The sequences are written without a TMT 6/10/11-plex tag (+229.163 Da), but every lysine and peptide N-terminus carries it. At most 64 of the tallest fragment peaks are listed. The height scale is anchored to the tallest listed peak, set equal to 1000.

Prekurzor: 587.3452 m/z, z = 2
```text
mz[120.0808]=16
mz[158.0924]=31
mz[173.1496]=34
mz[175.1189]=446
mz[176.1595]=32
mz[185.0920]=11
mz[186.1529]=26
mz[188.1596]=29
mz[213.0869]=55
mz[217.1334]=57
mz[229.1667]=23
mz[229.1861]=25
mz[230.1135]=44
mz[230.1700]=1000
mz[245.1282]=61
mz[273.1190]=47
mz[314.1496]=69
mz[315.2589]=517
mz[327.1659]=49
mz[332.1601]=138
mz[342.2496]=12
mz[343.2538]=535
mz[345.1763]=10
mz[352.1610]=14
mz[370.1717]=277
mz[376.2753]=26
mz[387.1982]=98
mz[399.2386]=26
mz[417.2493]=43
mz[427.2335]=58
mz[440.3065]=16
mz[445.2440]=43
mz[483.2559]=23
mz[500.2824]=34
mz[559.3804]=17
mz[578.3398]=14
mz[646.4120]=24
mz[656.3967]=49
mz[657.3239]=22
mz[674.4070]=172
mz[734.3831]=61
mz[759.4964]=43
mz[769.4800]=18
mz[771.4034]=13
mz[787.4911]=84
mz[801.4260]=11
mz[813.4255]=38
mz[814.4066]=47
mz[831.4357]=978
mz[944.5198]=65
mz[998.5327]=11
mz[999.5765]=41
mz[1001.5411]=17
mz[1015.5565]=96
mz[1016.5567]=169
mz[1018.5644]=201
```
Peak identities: y1 +R (175.1189), y3 +PD (387.1982), y4 +L (500.2824), y6 +FS (734.3831), y7 +P (831.4357), b1 +I (343.2538), b2 +P (440.3065), b4 +FS (674.4070), b5 +L (787.4911), b7 +PD (999.5765), y1-17 (158.0924), y2-17 (273.1190), y3-17 (370.1717), y4-17 (483.2559), y7-18 (813.4255), y7-17 (814.4066), b4-18 (656.3967), b5-18 (769.4800), a1 (315.2589), a3 (559.3804), a4 (646.4120), a5 (759.4964), precursor-18(2+) (578.3398), int(PD-28) (185.0920), int(PD) (213.0869), int(PF-28) (217.1334), int(PF) (245.1282), int(PFS-18) (314.1496), int(PFS) (332.1601), int(PFSL) (445.2440), int(PFSLPD) (657.3239), immonium F (120.0808), intact tag (230.1700)
Likeliest peptide: IPFSLPDR (strong)
Mods: only the fixed ones; Error: +0.2 ppm; Intensity explained: 83%; Bonds covered: 5 of 7; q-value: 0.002; Protein match: Laminin subunit beta-1 (LanB1, P11046); Species: Drosophila melanogaster

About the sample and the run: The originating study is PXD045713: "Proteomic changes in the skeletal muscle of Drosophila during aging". Sample: Drosophila melanogaster. The sample: run type: fraction series; strain: w1118; material: thorax (skeletal muscle), male; mixed conditions: age 1 week and 8 weeks; fraction: 8. The proteins had been digested by trypsin. MS2 spectra: HCD, acquired on Orbitrap Fusion.